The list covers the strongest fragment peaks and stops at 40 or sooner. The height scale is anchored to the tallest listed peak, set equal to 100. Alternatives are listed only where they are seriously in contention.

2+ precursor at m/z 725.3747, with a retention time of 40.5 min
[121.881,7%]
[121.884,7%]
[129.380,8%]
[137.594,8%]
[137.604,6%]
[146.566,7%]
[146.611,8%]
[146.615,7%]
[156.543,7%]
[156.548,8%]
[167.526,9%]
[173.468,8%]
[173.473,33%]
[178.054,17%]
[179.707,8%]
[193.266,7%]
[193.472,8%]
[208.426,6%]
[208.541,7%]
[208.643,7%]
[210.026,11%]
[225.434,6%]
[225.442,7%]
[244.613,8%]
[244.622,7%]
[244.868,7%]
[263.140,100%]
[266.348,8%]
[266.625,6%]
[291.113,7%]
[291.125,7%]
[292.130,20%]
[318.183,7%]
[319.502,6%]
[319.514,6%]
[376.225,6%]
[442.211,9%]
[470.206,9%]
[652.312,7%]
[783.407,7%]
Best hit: YQIPEGWSILPF (0.55); or something unlisted (0.45)
Measured neutral mass: 1448.735 Da
Annotation:
263.140,y2
376.225,y3
292.130,b2
470.206,int(PEGW)

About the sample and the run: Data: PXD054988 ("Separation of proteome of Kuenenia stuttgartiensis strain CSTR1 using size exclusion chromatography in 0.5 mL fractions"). Origin (species): Candidatus Kuenenia stuttgartensis. The protein sample was treated with trypsin for digestion. Peptides were fragmented with HCD and the spectra were recorded on Orbitrap Fusion.